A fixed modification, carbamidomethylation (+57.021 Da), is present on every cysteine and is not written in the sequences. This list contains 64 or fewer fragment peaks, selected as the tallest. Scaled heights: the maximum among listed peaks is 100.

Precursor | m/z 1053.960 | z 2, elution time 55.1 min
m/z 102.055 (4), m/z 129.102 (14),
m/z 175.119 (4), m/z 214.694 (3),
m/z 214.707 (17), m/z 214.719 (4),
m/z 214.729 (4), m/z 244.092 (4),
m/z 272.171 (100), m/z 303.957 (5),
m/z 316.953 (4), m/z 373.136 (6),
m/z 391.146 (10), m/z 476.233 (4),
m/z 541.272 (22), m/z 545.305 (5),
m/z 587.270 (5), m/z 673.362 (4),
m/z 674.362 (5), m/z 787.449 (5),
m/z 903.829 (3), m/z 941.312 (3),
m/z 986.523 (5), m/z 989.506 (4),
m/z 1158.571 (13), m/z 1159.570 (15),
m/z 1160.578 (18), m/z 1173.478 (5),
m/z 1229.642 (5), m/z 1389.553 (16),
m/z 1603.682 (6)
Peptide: SSSEITLSECDVEEPGDPR
How sure: 90%
Elemental formula: C84H135N23O38S
Monoisotopic mass: 2105.9059 Da
Backbone bonds with an ion: 7 of 18
Species: Mus musculus
Measured neutral mass: 2105.905 Da
Peaks accounted for: immonium E at 102.06, y1 at 175.12, b3-H2O at 244.09, y2 at 272.17, b4-H2O at 373.14, b4 at 391.15, y5 at 541.27, b6-H2O at 587.27, y10 at 1173.48, y12 at 1389.55, y14 at 1603.68

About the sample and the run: The sample was sourced from Mus musculus. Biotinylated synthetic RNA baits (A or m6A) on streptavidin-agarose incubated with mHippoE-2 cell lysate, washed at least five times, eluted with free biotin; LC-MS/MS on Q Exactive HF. Recorded for this sample: strain: mHippoE-2; material: hippocampal cell line lysate; extract: RNA pulldown, streptavidin-agarose, biotin elution. Digestion was done with trypsin. Instrument used: Q Exactive HF.